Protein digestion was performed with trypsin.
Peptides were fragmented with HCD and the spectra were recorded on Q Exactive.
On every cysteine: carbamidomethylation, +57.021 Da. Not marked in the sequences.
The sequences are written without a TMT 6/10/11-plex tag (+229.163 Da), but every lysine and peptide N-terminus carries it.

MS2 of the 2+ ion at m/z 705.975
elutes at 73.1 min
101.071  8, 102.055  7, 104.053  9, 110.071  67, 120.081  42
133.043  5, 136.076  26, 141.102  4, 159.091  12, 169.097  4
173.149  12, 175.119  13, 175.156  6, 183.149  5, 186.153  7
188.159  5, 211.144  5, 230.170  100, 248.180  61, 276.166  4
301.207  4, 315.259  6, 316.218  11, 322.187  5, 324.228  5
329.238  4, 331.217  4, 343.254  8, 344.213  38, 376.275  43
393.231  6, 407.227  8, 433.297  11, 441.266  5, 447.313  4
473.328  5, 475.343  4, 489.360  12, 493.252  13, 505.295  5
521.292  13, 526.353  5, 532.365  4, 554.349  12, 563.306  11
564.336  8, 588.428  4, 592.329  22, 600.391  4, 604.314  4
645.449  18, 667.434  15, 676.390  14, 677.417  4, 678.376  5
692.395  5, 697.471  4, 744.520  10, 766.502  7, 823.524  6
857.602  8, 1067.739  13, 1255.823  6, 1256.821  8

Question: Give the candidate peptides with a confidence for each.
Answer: NPLLVGVLK
Chance of being right: 0.99

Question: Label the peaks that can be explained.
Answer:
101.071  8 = ?, 102.055  7 = ?, 104.053  9 = ?, 110.071  67 = ?, 120.081  42 = ?
133.043  5 = ?, 136.076  26 = ?, 141.102  4 = ?, 159.091  12 = ?, 169.097  4 = ?
173.149  12 = ?, 175.119  13 = ?, 175.156  6 = ?, 183.149  5 = ?, 186.153  7 = ?
188.159  5 = ?, 211.144  5 = ?, 230.170  100 = tag ion, 248.180  61 = ?, 276.166  4 = ?
301.207  4 = ?, 315.259  6 = ?, 316.218  11 = a1, 322.187  5 = ?, 324.228  5 = internal PLL
329.238  4 = ?, 331.217  4 = ?, 343.254  8 = ?, 344.213  38 = b1, 376.275  43 = y1
393.231  6 = ?, 407.227  8 = ?, 433.297  11 = ?, 441.266  5 = b2, 447.313  4 = ?
473.328  5 = ?, 475.343  4 = ?, 489.360  12 = y2, 493.252  13 = ?, 505.295  5 = ?
521.292  13 = ?, 526.353  5 = a3, 532.365  4 = ?, 554.349  12 = b3, 563.306  11 = ?
564.336  8 = ?, 588.428  4 = y3, 592.329  22 = ?, 600.391  4 = ?, 604.314  4 = ?
645.449  18 = y4, 667.434  15 = b4, 676.390  14 = ?, 677.417  4 = ?, 678.376  5 = ?
692.395  5 = ?, 697.471  4 = ?, 744.520  10 = y5, 766.502  7 = b5, 823.524  6 = b6
857.602  8 = y6, 1067.739  13 = y8, 1255.823  6 = ?, 1256.821  8 = ?

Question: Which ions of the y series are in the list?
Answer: y1, y2, y3, y4, y5, y6 and y8.

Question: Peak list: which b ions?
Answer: b1, b2, b3, b4, b5 and b6.